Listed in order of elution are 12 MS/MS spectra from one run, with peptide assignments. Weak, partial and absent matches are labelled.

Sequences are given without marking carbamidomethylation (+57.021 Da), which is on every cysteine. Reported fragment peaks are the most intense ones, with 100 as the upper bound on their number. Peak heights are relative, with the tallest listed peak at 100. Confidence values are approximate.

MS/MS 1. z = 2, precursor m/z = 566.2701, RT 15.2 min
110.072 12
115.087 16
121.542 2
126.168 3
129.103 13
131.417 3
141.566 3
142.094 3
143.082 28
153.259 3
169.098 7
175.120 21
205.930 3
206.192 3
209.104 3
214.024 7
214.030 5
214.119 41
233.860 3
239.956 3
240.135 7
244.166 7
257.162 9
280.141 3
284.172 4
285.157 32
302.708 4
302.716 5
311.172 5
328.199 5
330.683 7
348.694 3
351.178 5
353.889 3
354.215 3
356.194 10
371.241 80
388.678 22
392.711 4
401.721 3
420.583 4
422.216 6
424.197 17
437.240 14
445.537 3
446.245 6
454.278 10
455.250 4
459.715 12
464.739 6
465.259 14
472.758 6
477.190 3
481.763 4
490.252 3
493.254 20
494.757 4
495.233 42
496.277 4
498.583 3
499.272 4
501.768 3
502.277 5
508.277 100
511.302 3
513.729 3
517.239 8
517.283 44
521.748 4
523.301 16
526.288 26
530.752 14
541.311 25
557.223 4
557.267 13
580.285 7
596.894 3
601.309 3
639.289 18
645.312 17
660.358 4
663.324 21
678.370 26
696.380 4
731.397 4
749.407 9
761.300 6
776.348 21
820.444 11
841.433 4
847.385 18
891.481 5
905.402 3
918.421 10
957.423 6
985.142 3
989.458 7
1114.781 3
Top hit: AAAAAHST[Phospho]PVR (confident)
Peak assignments: 175.120 [y1] | 371.241 [y3] | 639.289 [y5] | 776.348 [y6] | 388.678 [y6 2+] | 847.385 [y7] | 424.197 [y7 2+] | 918.421 [y8] | 459.715 [y8 2+] | 989.458 [y9] | 495.233 [y9 2+] | 530.752 [y10 2+] | 143.082 [b2] | 214.119 [b3] | 285.157 [b4] | 356.194 [b5] | 493.254 [b6] | 580.285 [b7] | 761.300 [b8] | 957.423 [b10] | 257.162 [y2-NH3] | 354.215 [y3-NH3] | 454.278 [y4-H3PO4] | 541.311 [y5-H3PO4] | 678.370 [y6-H3PO4] | 749.407 [y7-H3PO4] | 820.444 [y8-H3PO4] | 891.481 [y9-H3PO4] | 446.245 [y9-H3PO4 2+] | 481.763 [y10-H3PO4 2+] | 521.748 [y10-H2O 2+] | 663.324 [b8-H3PO4] | 115.087 [a2] | 328.199 [a5] | 465.259 [a6] | 517.283 [precursor-H3PO4 2+] | 557.267 [precursor-H2O 2+] | 209.104 [internal AH] | 280.141 [internal AAH] | 351.178 [internal AAAH] | 110.072 [immonium H]

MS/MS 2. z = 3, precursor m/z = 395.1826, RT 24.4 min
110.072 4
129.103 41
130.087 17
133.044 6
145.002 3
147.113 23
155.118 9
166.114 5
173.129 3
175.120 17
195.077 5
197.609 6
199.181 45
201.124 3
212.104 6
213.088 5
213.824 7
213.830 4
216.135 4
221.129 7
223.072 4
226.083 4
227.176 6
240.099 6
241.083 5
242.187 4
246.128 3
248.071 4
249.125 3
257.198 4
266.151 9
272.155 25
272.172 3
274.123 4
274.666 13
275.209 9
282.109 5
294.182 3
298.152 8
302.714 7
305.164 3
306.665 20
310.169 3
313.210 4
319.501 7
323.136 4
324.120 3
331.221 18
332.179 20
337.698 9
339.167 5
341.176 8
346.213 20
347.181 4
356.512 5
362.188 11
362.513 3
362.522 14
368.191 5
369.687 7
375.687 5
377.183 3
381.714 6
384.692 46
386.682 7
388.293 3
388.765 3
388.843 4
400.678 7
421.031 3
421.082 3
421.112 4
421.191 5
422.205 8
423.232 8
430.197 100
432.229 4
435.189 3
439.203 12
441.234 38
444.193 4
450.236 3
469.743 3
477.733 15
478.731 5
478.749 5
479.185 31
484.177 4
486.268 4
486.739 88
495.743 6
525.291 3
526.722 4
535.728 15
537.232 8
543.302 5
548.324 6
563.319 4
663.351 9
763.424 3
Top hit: ILSCS[Phospho]PDRR (fairly confident)
Peak assignments: 175.120 [y1] | 331.221 [y2] | 166.114 [y2 2+] | 543.302 [y4] | 272.155 [y4 2+] | 479.185 [y7 2+] | 535.728 [y8 2+] | 227.176 [b2] | 313.210 [y2-H2O] | 525.291 [y4-H2O] | 306.665 [y5-H3PO4 2+] | 386.682 [y6-H3PO4 2+] | 430.197 [y7-H3PO4 2+] | 486.739 [y8-H3PO4 2+] | 526.722 [y8-H2O 2+] | 199.181 [a2] | 362.522 [precursor-H3PO4 3+] | 133.044 [immonium C(cam)]

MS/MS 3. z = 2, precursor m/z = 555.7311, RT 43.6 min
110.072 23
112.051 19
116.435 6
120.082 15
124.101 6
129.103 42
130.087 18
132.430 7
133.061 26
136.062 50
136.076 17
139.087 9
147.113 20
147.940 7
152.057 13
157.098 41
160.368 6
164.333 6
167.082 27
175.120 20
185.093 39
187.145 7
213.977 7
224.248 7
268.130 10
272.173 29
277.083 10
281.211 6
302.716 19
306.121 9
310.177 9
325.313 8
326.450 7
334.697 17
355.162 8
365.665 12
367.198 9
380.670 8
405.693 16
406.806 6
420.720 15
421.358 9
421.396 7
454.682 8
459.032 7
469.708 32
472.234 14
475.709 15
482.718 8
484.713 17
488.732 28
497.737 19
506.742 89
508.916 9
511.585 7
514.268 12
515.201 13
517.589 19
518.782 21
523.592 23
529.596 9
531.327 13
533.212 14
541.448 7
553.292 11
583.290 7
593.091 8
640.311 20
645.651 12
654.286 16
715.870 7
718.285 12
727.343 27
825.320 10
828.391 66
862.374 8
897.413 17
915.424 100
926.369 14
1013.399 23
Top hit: PSTSGS[Phospho]FGYK (fairly confident)
Peak assignments: 147.113 [y1] | 310.177 [y2] | 367.198 [y3] | 514.268 [y4] | 825.320 [y7] | 926.369 [y8] | 1013.399 [y9] | 185.093 [b2] | 129.103 [y1-H2O] | 130.087 [y1-NH3] | 583.290 [y5-H3PO4] | 640.311 [y6-H3PO4] | 727.343 [y7-H3PO4] | 828.391 [y8-H3PO4] | 454.682 [y8-H2O 2+] | 915.424 [y9-H3PO4] | 167.082 [b2-H2O] | 268.130 [b3-H2O] | 355.162 [b4-H2O] | 157.098 [a2] | 506.742 [precursor-H3PO4 2+] | 120.082 [immonium F] | 136.076 [immonium Y]

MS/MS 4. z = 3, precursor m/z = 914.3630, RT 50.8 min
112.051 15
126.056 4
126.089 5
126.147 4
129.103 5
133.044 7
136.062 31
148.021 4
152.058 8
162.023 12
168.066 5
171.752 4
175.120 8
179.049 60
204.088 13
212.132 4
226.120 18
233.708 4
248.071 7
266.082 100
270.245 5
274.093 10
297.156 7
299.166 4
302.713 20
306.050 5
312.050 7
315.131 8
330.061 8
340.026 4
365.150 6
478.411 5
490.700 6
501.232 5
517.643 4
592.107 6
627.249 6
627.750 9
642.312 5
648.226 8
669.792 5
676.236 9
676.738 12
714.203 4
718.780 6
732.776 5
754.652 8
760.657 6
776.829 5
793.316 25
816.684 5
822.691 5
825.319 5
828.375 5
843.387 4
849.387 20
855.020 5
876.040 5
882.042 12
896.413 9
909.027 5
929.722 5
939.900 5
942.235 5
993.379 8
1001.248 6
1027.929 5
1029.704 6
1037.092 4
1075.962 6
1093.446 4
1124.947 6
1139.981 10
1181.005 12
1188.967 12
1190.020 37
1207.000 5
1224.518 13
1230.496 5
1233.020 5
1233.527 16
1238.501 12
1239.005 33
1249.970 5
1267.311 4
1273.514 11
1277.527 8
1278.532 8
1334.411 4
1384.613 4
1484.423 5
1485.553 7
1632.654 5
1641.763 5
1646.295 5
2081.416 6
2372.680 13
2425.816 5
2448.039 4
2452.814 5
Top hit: PQACTHS[Phospho]ESSEGLGQVNHTM[Oxidation]EVSC (tentative); PQACT[Phospho]HSESSEGLGQVNHTM[Oxidation]EVSC (doubtful); PQACTHSES[Phospho]SEGLGQVNHTM[Oxidation]EVSC (doubtful)
The doubt is over which residue is modified.
Peak assignments (first sequence): 179.049 [y1] | 266.082 [y2] | 365.150 [y3] | 993.379 [y8] | 1277.527 [y11] | 226.120 [b2] | 297.156 [b3] | 676.236 [b12 2+] | 732.776 [b13 2+] | 825.319 [b15 2+] | 1188.967 [b21 2+] | 1238.501 [b22 2+] | 248.071 [y2-H2O] | 1249.970 [y22-NH3 2+] | 490.700 [b9-H3PO4 2+] | 627.249 [b12-H3PO4 2+] | 1139.981 [b21-H3PO4 2+] | 1233.020 [b23-H3PO4 2+] | 1273.514 [b23-NH3 2+] | 133.044 [immonium C(cam)] | 627.750 [b12-H3PO4 2+ iso1] | 676.738 [b12 2+ iso1] | 1239.005 [b22 2+ iso1] | 1278.532 [y11 iso1]

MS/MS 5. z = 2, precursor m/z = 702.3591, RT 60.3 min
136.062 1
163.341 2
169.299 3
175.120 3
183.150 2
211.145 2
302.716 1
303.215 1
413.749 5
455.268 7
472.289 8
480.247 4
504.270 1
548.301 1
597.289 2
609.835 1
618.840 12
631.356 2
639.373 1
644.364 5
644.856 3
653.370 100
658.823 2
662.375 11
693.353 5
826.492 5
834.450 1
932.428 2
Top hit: PLADT[Phospho]PTRPVTR (leaning)
Peak assignments: 175.120 [y1] | 472.289 [y4] | 826.492 [y7] | 413.749 [y7 2+] | 597.289 [y10 2+] | 211.145 [b2] | 932.428 [b8] | 548.301 [y10-H3PO4 2+] | 480.247 [b5-H3PO4] | 834.450 [b8-H3PO4] | 183.150 [a2] | 653.370 [precursor-H3PO4 2+] | 693.353 [precursor-H2O 2+]

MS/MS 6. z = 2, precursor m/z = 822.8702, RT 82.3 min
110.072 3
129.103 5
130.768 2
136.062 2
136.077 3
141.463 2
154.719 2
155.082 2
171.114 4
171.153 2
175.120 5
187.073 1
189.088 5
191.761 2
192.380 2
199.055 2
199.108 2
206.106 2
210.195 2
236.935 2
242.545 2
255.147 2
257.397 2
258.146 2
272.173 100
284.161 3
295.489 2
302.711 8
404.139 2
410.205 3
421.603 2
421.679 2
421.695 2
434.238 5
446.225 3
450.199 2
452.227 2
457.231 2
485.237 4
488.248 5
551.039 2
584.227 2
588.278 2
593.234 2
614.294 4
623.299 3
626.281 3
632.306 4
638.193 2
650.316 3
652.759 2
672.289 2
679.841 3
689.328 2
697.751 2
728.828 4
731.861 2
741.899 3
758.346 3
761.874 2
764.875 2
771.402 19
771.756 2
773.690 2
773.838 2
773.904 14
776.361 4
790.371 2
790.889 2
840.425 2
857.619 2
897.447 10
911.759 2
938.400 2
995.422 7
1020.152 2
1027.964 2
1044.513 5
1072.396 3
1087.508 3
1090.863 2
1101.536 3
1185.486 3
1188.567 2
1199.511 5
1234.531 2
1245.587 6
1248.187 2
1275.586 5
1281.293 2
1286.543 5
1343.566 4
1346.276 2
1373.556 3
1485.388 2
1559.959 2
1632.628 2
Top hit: TSLGSGFGS[Phospho]PSVTDPR (confident)
Peak assignments: 175.120 [y1] | 272.173 [y2] | 488.248 [y4] | 771.402 [y7] | 938.400 [y8] | 995.422 [y9] | 1199.511 [y11] | 1286.543 [y12] | 1343.566 [y13] | 672.289 [y13 2+] | 728.828 [y14 2+] | 189.088 [b2] | 446.225 [b5] | 650.316 [b7] | 1373.556 [b14] | 255.147 [y2-NH3] | 840.425 [y8-H3PO4] | 897.447 [y9-H3PO4] | 1044.513 [y10-H3PO4] | 1101.536 [y11-H3PO4] | 1188.567 [y12-H3PO4] | 1245.587 [y13-H3PO4] | 623.299 [y13-H3PO4 2+] | 679.841 [y14-H3PO4 2+] | 284.161 [b3-H2O] | 485.237 [b6-H2O] | 632.306 [b7-H2O] | 689.328 [b8-H2O] | 776.361 [b9-H3PO4] | 1275.586 [b14-H3PO4] | 171.114 [internal LG] | 258.146 [internal SLG]

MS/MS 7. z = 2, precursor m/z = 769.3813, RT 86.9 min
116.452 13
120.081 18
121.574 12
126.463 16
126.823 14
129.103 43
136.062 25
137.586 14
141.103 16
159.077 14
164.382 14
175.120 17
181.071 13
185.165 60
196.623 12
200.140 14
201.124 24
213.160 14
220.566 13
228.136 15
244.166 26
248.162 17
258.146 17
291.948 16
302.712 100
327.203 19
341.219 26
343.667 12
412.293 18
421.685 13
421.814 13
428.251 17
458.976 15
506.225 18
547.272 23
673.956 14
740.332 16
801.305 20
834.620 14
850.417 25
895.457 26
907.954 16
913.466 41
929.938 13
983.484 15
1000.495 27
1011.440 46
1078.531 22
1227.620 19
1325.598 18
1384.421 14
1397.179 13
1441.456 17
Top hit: LVGGLSPLSS[Phospho]PSDTK (leaning); LVGGLSPLS[Phospho]SPSDTK (doubtful)
The doubt is over which residue is modified.
Peak assignments (first sequence): 248.162 [y2] | 547.272 [y5] | 801.305 [y7] | 1011.440 [y9] | 506.225 [y9 2+] | 1325.598 [y13] | 213.160 [b2] | 327.203 [b4] | 129.103 [y1-H2O] | 913.466 [y9-H3PO4] | 1000.495 [y10-H3PO4] | 1227.620 [y13-H3PO4] | 185.165 [a2] | 228.136 [internal GGL] | 258.146 [internal GLS]

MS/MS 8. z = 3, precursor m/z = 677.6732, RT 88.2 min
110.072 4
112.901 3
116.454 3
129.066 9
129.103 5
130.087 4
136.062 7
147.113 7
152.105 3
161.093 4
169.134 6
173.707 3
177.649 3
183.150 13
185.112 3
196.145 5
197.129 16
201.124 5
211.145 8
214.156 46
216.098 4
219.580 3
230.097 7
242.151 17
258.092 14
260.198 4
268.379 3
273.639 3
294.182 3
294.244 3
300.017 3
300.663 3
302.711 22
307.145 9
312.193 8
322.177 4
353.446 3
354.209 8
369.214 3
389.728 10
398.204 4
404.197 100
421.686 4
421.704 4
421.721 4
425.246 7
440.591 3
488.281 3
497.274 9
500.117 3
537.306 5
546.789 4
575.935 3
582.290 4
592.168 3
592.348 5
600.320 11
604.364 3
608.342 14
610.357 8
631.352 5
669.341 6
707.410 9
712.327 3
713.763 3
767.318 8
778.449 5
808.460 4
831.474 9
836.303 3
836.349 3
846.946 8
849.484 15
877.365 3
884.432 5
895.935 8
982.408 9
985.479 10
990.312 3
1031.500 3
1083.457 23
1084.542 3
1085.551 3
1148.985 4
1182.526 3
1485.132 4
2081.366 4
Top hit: QIPITGPAAVTSQS[Phospho]PVPCK (confident)
Peak assignments: 147.113 [y1] | 307.145 [y2] | 404.197 [y3] | 600.320 [y5] | 300.663 [y5 2+] | 767.318 [y6] | 982.408 [y8] | 1083.457 [y9] | 1182.526 [y10] | 242.151 [b2] | 610.357 [b6] | 707.410 [b7] | 778.449 [b8] | 849.484 [b9] | 129.103 [y1-H2O] | 130.087 [y1-NH3] | 669.341 [y6-H3PO4] | 877.365 [y7-H2O] | 884.432 [y8-H3PO4] | 985.479 [y9-H3PO4] | 1084.542 [y10-H3PO4] | 322.177 [b3-NH3] | 592.348 [b6-H2O] | 831.474 [b9-H2O] | 214.156 [a2] | 169.134 [internal PV-CO] | 183.150 [internal IP-CO] | 197.129 [internal PV] | 201.124 [internal VT] | 211.145 [internal IP] | 216.098 [internal SQ] | 230.097 [internal PC-CO] | 258.092 [internal PC] | 294.182 [internal PVP] | 312.193 [internal PIT] | 369.214 [internal PITG] | 537.306 [internal PITGPA] | 1085.551 [y10-H3PO4 iso1]

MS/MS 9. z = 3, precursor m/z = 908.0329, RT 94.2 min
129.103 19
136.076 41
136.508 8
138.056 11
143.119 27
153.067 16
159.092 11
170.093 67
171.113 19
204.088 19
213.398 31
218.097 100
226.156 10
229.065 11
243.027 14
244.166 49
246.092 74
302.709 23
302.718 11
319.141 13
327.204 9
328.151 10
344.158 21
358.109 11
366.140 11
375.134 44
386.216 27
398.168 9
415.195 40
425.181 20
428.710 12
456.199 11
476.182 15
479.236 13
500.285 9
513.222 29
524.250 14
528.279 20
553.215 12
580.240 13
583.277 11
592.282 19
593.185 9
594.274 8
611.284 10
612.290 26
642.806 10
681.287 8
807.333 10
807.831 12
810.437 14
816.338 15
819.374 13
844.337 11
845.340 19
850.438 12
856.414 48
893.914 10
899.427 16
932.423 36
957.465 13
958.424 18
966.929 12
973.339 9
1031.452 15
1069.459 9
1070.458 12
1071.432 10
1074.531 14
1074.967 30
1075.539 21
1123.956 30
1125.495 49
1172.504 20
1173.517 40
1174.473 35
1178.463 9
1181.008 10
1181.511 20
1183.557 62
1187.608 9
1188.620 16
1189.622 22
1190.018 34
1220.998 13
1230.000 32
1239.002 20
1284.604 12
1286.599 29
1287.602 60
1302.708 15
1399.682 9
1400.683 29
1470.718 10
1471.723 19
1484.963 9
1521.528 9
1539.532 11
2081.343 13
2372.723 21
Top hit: NMETSES[Phospho]PESHETPETPFVGHWN (confident)
Peak assignments: 319.141 [y2] | 456.199 [y3] | 513.222 [y4] | 612.290 [y5] | 856.414 [y7] | 428.710 [y7 2+] | 957.465 [y8] | 479.236 [y8 2+] | 1183.557 [y10] | 592.282 [y10 2+] | 1284.604 [y11] | 642.806 [y11 2+] | 819.374 [y14 2+] | 932.423 [y16 2+] | 1123.956 [y19 2+] | 1174.473 [y20 2+] | 1239.002 [y21 2+] | 246.092 [b2] | 375.134 [b3] | 476.182 [b4] | 1539.532 [b13] | 583.277 [y10-H2O 2+] | 966.929 [y17-H3PO4 2+] | 1031.452 [y18-H3PO4 2+] | 1071.432 [y18-H2O 2+] | 1074.967 [y19-H3PO4 2+] | 1125.495 [y20-H3PO4 2+] | 1190.018 [y21-H3PO4 2+] | 1230.000 [y21-H2O 2+] | 229.065 [b2-NH3] | 358.109 [b3-NH3] | 1521.528 [b13-H2O] | 218.097 [a2] | 328.151 [internal ETP] | 580.240 [internal PESHE] | 681.287 [internal PESHET] | 159.092 [immonium W]

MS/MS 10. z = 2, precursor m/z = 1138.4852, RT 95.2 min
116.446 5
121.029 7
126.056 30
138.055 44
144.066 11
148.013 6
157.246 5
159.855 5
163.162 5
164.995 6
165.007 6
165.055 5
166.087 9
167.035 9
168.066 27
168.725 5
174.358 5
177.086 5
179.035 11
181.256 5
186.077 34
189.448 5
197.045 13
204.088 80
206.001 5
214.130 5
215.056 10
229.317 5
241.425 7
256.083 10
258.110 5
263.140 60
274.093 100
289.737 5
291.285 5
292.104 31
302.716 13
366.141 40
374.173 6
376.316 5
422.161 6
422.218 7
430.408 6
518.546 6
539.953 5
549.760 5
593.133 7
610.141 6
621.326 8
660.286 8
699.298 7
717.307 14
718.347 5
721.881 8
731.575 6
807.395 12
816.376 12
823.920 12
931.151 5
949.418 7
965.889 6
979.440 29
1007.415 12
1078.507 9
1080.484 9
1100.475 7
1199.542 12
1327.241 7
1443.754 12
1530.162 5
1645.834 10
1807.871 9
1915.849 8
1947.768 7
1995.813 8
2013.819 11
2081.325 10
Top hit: ISQSEDEES[Phospho]IVGDGETKEPF (fairly confident)
Peak assignments: 166.087 [y1] | 263.140 [y2] | 621.326 [y5] | 807.395 [y7] | 979.440 [y9] | 1078.507 [y10] | 1947.768 [y17] | 660.286 [b6] | 2013.819 [b18] | 1007.415 [b18 2+] | 374.173 [y3-H2O] | 965.889 [y17-NH3 2+] | 1100.475 [b10-H3PO4] | 1199.542 [b11-H3PO4] | 1915.849 [b18-H3PO4] | 1995.813 [b18-H2O]

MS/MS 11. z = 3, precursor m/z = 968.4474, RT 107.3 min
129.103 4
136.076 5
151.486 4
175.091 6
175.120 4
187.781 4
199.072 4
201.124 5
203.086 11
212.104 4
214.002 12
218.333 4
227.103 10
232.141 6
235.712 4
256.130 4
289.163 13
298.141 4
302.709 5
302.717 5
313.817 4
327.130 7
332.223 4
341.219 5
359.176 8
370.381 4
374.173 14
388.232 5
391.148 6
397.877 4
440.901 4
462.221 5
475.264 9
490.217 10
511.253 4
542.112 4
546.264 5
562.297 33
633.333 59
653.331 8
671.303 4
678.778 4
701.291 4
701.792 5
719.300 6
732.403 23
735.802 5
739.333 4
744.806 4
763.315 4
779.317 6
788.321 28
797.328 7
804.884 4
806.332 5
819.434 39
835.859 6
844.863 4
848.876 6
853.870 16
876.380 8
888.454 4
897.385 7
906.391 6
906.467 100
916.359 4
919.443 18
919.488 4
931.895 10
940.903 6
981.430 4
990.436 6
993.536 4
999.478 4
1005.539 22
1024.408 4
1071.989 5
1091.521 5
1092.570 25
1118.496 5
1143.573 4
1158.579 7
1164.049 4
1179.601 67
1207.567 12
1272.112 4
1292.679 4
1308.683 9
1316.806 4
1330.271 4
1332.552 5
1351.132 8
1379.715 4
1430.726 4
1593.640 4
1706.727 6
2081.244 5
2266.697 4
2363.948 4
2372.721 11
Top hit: MAMGVSALTHS[Phospho]PSSSSISSVSSVASSVGGR (fairly confident); MAMGVSALTHSPS[Phospho]SSSISSVSSVASSVGGR (doubtful)
The doubt is over which residue is modified.
Peak assignments (first sequence): 175.120 [y1] | 232.141 [y2] | 289.163 [y3] | 388.232 [y4] | 475.264 [y5] | 562.297 [y6] | 633.333 [y7] | 732.403 [y8] | 819.434 [y9] | 906.467 [y10] | 1005.539 [y11] | 1092.570 [y12] | 1179.601 [y13] | 1292.679 [y14] | 1379.715 [y15] | 1071.989 [y22 2+] | 1164.049 [y24 2+] | 1207.567 [y25 2+] | 1351.132 [y28 2+] | 203.086 [b2] | 391.148 [b4] | 490.217 [b5] | 999.478 [b10] | 719.300 [b14 2+] | 806.332 [b16 2+] | 906.391 [b18 2+] | 888.454 [y10-H2O] | 1158.579 [y25-H3PO4 2+] | 1332.552 [b13-H2O] | 1593.640 [b16-H2O] | 797.328 [b16-H2O 2+] | 1706.727 [b17-H2O] | 853.870 [b17-H2O 2+] | 897.385 [b18-H2O 2+] | 940.903 [b19-H2O 2+] | 990.436 [b20-H2O 2+] | 175.091 [a2] | 462.221 [a5] | 201.124 [internal SI] | 359.176 [internal AMGV]

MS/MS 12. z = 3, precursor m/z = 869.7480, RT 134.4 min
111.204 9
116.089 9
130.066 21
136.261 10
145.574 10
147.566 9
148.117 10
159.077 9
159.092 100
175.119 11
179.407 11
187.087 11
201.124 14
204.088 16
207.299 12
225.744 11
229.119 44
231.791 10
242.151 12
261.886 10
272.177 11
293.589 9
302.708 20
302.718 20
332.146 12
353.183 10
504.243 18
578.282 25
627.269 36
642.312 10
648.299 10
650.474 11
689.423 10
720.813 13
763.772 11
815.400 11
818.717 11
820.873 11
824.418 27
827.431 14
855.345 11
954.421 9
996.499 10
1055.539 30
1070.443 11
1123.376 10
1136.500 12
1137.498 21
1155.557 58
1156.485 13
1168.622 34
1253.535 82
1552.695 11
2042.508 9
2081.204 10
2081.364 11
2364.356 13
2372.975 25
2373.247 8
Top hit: VELSEQQLQLWPSDVDKLS[Phospho]PTD (fairly confident)
Peak assignments: 332.146 [y3] | 855.345 [y7] | 954.421 [y8] | 1156.485 [y10] | 1253.535 [y11] | 627.269 [y11 2+] | 1552.695 [y13] | 229.119 [b2] | 1055.539 [b9] | 1168.622 [b10] | 1155.557 [y11-H3PO4] | 578.282 [y11-H3PO4 2+] | 201.124 [a2] | 242.151 [internal QL] | 642.312 [internal PSDVDK] | 159.092 [immonium W]

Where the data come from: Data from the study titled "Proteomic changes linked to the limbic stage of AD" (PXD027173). The biological source of the sample is Homo sapiens. Postmortem brain regions affected in the limbic stage of Alzheimer's disease (Braak III-IV) were compared with control brains by global proteomics, acetylation stoichiometry and phosphoproteomics. The regions are total hippocampus, CA1, entorhinal cortex and perirhinal cortex. Only 7 runs are deposited here, all from Alzheimer's disease tissue, mostly phosphoproteome runs. Digestion was done with trypsin. The instrument in this experiment was Q Exactive HF; ions were fragmented by HCD.